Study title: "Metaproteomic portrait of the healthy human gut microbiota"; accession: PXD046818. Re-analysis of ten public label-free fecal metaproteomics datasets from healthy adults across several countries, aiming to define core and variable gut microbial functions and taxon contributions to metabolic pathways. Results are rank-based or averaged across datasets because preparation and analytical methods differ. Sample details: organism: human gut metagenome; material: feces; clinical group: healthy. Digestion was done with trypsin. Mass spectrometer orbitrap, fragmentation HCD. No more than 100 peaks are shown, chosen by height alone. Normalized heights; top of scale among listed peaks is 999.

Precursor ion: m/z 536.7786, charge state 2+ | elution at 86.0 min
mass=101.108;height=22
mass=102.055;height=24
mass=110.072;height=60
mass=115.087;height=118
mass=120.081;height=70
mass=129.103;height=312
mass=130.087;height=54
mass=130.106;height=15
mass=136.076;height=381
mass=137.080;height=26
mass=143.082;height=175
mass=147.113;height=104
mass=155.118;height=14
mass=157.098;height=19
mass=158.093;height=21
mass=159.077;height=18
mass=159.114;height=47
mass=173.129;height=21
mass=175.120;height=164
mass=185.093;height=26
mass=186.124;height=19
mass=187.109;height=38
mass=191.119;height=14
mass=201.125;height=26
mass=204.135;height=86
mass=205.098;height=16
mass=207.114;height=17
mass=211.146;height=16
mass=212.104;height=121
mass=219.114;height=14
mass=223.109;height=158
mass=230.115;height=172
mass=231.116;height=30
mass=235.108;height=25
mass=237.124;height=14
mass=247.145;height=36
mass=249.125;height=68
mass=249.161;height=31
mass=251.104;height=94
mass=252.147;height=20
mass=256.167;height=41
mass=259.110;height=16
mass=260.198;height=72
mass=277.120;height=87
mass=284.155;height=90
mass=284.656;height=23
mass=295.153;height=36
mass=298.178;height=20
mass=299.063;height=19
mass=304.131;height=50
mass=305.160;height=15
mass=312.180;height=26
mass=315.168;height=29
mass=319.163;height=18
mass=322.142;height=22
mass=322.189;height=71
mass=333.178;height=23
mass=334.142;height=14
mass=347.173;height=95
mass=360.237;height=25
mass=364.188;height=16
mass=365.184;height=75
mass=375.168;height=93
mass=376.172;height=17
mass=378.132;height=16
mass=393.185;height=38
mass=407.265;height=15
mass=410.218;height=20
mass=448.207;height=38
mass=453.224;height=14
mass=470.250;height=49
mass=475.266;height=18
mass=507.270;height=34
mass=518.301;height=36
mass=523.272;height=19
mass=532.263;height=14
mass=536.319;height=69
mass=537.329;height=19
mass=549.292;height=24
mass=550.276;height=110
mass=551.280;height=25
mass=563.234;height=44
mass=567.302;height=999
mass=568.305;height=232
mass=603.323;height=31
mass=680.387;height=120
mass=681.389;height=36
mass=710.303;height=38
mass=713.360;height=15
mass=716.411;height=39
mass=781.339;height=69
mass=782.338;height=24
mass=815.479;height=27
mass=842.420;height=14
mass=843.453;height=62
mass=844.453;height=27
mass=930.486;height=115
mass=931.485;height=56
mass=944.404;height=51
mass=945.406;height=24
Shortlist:
* AASYIPGTHR | almost certain, 99%
Mods: none
Elemental formula: C47H73N15O14
Theoretical neutral mass: 1071.5461 Da
Precursor error: -3.3 ppm
Cleavages seen: 7 of 9
Measured neutral mass: 1071.543 Da
Peak annotations: imm. H (110.072); a2 (115.087); imm. Y (136.076); imm. Y iso1 (137.080); b2 (143.082); y1-17 (158.093); int(AS) (159.077); y1 (175.120); int(IP) (211.146); b3-18 (212.104); int(SY-28) (223.109); b3 (230.115); b3 iso1 (231.116); int(SY) (251.104); y5^2 (284.155); y5^2 iso1 (284.656); y2-17 (295.153); int(ASY-18) (304.131); y2 (312.180); int(ASY) (322.142); int(SYI) (364.188); b4-18 (375.168); b4-18 iso1 (376.172); y4-17 (453.224); y4 (470.250); y5-18 (549.292); y5-17 (550.276); y5-17 iso1 (551.280); y5 (567.302); y5 iso1 (568.305); b6 (603.323); y6 (680.387); y6 iso1 (681.389); y7 (843.453); y7 iso1 (844.453); y8 (930.486); y8 iso1 (931.485)